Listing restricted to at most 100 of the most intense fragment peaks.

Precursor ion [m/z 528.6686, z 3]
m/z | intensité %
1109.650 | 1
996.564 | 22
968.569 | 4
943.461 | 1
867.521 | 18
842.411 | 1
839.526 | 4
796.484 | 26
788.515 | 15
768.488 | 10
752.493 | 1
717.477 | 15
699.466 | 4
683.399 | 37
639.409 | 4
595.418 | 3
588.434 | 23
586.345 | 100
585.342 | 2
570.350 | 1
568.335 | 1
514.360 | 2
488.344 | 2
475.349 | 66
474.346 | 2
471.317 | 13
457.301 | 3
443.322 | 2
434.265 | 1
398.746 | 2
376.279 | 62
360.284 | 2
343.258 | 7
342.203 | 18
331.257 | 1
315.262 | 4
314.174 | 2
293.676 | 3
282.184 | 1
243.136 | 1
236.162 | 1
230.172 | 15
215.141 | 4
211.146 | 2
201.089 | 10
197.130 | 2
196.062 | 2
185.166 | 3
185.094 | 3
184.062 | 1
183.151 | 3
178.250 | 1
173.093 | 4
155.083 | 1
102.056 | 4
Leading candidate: [TMT6plex]-LQDPLAELVK[TMT6plex] (0.99)
Precursor mass error: +8.8 ppm
Explained intensity: 92%
Cleavages seen: 9 of 9
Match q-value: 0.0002
Precursor neutral mass: 1582.984 Da
Order not shown by the fragments: none
Peak annotations:
102.06,imm. E
173.09,int AE-CO
183.15,int PL-CO
201.09,int AE
211.15,int PL
215.14,int EL-CO
230.17,whole tag
243.14,int EL
282.18,int PLA
314.17,int LAE
315.26,a1
342.20,int ELV
343.26,b1
376.28,y1
443.32,a2
471.32,b2
475.35,y2
568.34,b3-H2O
586.35,b3
588.43,y3
683.40,b4
699.47,y4-H2O
717.48,y4
768.49,a5
788.52,y5
796.48,b5
839.53,a6
867.52,b6
968.57,a7
996.56,b7
1109.65,b8

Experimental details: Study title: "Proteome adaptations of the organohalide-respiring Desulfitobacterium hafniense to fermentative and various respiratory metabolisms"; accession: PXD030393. The biological material was derived from Desulfitobacterium hafniense DCB-2. Sample conditions: strain: DCB-2; material: cells; extract: OFF-Gel peptide fraction; fraction: 01. Peptides were generated by digestion with trypsin. Instrument = Orbitrap Fusion Lumos; fragmentation = HCD.